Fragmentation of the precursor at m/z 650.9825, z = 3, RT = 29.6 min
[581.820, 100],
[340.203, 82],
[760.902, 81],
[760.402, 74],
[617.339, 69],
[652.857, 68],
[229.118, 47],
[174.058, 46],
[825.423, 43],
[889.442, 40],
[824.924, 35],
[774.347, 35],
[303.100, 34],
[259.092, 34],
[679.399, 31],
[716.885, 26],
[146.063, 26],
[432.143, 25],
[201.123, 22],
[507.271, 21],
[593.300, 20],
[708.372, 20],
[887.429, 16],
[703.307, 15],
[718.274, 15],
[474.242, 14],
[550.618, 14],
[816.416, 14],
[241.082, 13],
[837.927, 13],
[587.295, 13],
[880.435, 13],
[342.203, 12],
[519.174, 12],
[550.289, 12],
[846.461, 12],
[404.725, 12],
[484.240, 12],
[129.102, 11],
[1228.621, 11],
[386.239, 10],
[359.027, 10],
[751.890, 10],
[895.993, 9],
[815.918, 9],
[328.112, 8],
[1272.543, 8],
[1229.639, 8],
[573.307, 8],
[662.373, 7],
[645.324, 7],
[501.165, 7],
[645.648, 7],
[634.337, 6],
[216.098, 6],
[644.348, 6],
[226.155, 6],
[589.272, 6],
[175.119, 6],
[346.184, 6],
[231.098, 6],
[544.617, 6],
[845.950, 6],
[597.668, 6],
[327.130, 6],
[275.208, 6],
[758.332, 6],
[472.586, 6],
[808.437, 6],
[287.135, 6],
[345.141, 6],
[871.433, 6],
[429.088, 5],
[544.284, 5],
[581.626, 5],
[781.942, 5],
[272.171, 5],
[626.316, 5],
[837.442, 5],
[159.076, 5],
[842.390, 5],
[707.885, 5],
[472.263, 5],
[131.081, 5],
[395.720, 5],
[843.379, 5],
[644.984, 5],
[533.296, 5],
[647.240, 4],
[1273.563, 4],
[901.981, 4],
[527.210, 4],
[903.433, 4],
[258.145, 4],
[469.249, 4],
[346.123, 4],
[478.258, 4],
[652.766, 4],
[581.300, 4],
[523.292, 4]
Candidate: [Acetyl]-MEESQAAPKEEPGPRPR (almost certain)
Error: -0.4 ppm
Intensity explained: 72%
Backbone bonds with an ion: 13 of 16
Taxon: Homo sapiens
Order taken from the database: P12-R15
Assignments:
mz,ion
146.063,a1
174.058,b1
175.119,y1
216.098,int SQ
226.155,int PK
231.098,int EE-CO
241.082,int EE-H2O
258.145,int KE
259.092,int EE
272.171,y2
287.135,int SQA
303.100,b2
327.130,int ESQ-H2O
328.112,int EES-H2O
340.203,y6^2+
345.141,int ESQ
346.123,int EES
395.720,y7-H2O^2+
404.725,y7^2+
432.143,b3
469.249,y8^2+
484.240,int PKEE
501.165,b4-H2O
507.271,y14^3+
519.174,b4
533.296,y9^2+
573.307,y10-NH3^2+
581.820,y10^2+
593.300,y16^3+
617.339,y11^2+
644.348,y12-NH3^2+
644.984,p-H2O^3+
645.324,p-H2O^3+ iso1
647.240,b5
652.857,y12^2+
662.373,y6-NH3
679.399,y6
707.885,y13-H2O^2+
708.372,y13-NH3^2+
716.885,y13^2+
718.274,b6
751.890,y14-NH3^2+
760.402,y14^2+
760.902,y14^2+ iso1
808.437,y7
815.918,y15-H2O^2+
816.416,y15-NH3^2+
824.924,y15^2+
825.423,y15^2+ iso1
880.435,y16-H2O^2+
889.442,y16^2+
1272.543,b11

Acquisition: The sample originates from Homo sapiens. The technique used to fragment the peptides was HCD.